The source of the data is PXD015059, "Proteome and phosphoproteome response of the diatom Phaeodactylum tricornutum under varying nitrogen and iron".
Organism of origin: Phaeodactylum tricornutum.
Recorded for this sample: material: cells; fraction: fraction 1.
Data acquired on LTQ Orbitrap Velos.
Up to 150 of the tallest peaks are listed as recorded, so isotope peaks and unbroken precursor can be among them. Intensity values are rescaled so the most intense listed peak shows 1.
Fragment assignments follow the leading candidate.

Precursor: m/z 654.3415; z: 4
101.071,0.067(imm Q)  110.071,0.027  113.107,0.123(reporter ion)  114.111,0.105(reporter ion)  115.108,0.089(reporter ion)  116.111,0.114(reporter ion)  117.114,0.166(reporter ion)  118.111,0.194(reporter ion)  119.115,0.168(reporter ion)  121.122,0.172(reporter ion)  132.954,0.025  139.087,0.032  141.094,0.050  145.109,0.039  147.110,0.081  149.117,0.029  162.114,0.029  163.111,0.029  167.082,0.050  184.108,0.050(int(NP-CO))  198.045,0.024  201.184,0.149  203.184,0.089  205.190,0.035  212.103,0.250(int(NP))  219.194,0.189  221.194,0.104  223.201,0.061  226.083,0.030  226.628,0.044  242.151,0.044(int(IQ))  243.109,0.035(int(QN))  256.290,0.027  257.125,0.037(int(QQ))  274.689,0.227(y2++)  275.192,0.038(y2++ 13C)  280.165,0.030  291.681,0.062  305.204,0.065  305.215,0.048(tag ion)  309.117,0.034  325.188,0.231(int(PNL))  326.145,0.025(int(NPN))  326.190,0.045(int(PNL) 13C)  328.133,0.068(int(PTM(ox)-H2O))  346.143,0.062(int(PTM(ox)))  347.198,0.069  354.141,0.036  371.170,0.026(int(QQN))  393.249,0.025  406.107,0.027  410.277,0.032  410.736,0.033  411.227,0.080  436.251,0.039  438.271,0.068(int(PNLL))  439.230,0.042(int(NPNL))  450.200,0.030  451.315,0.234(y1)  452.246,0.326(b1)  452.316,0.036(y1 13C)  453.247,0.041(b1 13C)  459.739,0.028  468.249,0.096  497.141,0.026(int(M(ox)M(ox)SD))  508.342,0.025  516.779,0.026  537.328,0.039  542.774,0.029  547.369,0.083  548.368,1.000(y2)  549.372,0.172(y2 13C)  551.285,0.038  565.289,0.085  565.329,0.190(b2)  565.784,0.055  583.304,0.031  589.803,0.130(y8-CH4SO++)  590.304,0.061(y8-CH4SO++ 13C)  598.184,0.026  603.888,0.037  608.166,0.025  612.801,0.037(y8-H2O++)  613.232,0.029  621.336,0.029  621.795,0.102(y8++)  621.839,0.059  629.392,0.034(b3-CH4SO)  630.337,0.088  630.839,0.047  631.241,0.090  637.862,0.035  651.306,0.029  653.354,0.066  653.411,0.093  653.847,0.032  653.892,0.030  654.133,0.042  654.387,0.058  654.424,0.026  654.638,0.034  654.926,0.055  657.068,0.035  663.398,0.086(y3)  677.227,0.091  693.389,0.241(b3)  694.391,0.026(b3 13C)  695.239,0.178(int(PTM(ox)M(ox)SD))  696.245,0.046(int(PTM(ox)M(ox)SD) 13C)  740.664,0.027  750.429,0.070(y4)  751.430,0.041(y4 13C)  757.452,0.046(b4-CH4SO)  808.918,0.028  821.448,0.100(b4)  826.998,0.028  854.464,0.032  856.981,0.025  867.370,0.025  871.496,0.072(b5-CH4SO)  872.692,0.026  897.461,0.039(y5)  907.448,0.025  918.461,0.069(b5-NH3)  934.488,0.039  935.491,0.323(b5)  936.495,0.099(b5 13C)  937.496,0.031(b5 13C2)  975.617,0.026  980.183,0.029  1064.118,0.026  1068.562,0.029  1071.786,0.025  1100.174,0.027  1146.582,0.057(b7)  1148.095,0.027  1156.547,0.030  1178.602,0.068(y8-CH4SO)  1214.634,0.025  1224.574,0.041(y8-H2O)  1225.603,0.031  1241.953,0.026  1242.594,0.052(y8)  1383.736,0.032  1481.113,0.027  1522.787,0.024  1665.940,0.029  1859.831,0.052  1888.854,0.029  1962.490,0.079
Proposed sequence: (itraq8)-M(ox)IQQNPNLLPTM(ox)M(ox)SDPK(itraq8)
Estimated confidence: moderate, 80%
Could also be: (itraq8)-M(ox)IQQNPNLLP(ox)TMM(ox)SDPK(itraq8) [very low, 15%]
Localization is not certain.